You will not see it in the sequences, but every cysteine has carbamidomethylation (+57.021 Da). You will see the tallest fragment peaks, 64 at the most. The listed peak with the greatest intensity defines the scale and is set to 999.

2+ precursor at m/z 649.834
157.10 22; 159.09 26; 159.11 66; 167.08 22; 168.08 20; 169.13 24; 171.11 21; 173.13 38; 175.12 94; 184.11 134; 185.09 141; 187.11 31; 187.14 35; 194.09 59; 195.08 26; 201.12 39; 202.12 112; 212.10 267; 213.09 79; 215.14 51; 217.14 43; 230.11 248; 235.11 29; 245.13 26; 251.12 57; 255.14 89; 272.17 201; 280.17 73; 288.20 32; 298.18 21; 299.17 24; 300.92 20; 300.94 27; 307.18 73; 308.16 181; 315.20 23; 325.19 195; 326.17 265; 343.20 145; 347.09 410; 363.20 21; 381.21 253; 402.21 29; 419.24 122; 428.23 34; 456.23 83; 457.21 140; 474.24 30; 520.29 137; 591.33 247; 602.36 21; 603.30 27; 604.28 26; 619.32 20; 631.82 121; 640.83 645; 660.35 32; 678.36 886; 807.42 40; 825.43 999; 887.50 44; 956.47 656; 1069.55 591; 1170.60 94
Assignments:
- 175.12: y1
- 272.17: y2
- 419.24: y3
- 520.29: y4
- 591.33: y5
- 678.36: y6
- 825.43: y7
- 956.47: y8
- 1069.55: y9
- 1170.60: y10
- 230.11: b2
- 343.20: b3
- 474.24: b4
- 255.14: y2-NH3
- 402.21: y3-NH3
- 660.35: y6-H2O
- 807.42: y7-H2O
- 212.10: b2-H2O
- 213.09: b2-NH3
- 325.19: b3-H2O
- 326.17: b3-NH3
- 456.23: b4-H2O
- 457.21: b4-NH3
- 603.30: b5-H2O
- 604.28: b5-NH3
- 202.12: a2
- 315.20: a3
- 640.83: p-H2O^2
- 187.14: int(TL-CO)
- 215.14: int(TL)
- 217.14: int(LM-CO)
- 235.11: int(FS)
- 245.13: int(LM)
Putative IDs:
1. QTLMFSATFPR (99%)
Mods: none | Elemental formula: C59H91N15O16S | Matched intensity: 76% | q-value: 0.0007 | Order not fixed by the main ion series: none

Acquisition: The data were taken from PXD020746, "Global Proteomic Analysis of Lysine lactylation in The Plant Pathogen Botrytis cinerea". Sample conditions: organism: Botrytis cinerea; strain: B05.10; material: mycelium; genotype: wild type; medium: YEPD; extract: anti-lactyllysine enriched tryptic peptides. The proteins had been digested by trypsin. Setup: Q Exactive HF, HCD.